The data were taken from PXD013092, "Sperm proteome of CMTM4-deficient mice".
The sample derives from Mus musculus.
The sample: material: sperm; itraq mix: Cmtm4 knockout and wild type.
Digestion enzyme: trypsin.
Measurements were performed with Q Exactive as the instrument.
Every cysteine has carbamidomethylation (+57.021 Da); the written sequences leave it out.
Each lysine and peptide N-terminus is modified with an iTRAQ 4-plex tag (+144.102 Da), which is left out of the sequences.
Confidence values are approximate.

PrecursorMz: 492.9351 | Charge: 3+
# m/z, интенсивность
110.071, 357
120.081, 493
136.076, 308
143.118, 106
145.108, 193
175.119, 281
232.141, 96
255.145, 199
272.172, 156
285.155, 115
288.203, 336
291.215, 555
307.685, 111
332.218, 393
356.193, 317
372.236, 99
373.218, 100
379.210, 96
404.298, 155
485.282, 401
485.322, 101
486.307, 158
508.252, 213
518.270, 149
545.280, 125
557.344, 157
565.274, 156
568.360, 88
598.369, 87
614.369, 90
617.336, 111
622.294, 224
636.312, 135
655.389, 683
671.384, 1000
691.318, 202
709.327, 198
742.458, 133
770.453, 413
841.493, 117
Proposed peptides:
- SFENSLGINVPR	99%
PTMs: only the fixed ones
Formula: C62[13C]3H105N18[15N]O20
Error: -1.3 ppm
Backbone bonds with an ion: 10 of 11
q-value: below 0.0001
From protein: UTP--glucose-1-phosphate uridylyltransferase (Ugp2, Q91ZJ5)
Residues: 378-389
Order taken from the database: N9-V10
Peak annotations:
655.389  y6
120.081  F immonium
485.282  y4
175.119  y1
622.294  b4
508.252  b3
691.318  b5-H2O
255.145  y2-NH3
709.327  b5
145.108  whole tag
272.172  y2
285.155  int GIN
379.210  b2
232.141  b1
598.369  y5